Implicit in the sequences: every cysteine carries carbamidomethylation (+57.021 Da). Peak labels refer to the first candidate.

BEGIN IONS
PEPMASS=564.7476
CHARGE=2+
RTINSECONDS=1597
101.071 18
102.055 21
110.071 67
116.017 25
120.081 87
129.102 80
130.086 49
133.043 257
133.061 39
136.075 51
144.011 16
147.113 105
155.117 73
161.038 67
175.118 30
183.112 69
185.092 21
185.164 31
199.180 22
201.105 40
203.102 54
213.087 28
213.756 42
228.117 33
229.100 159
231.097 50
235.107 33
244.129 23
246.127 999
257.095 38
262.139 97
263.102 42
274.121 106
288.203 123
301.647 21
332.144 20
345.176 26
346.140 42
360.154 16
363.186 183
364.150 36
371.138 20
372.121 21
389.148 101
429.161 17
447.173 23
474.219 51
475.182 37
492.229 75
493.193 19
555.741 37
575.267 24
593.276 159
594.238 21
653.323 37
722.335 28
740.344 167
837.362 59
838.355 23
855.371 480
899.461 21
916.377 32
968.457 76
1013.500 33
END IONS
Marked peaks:
imm(E): 102.055
imm(F): 120.081
y(1)-18: 129.102
y(1)-17: 130.086
a(1): 133.043
y(1): 147.113
TE-28 internal: 203.102
TE-18 internal: 213.087
TE internal: 231.097
DF-28 internal: 235.107
y(2)-18: 244.129
a(2): 246.127
y(2): 262.139
DF internal: 263.102
b(2): 274.121
TET internal: 332.144
y(3)-18: 345.176
DFT-18 internal: 346.140
y(3): 363.186
DFT internal: 364.150
b(3)-18: 371.138
b(3): 389.148
TETD internal: 447.173
y(4)-18: 474.219
y(4): 492.229
DFTE internal: 493.193
parent-18(2+): 555.741
y(5)-18: 575.267
y(5): 593.276
y(6)-18: 722.335
y(6): 740.344
y(7)-18: 837.362
y(7): 855.371
y(8): 968.457
Assignment: CLDFTETDK - firm
Modifications: only the fixed ones
Formula: C47H73N11O19S
Calculated monoisotopic mass: 1127.4805 Da
Bond coverage: 8 of 8
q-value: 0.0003
Measured neutral mass: 1127.481 Da

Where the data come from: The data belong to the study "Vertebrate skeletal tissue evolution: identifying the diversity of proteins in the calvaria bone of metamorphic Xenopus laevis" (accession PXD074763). The material is from Xenopus laevis. Sample details: material: calvaria bone (frontoparietal); time: stage NF60 (metamorphic tadpole). Protein digestion was performed with trypsin. Fragmentation by HCD; spectra measured on Q Exactive HF-X.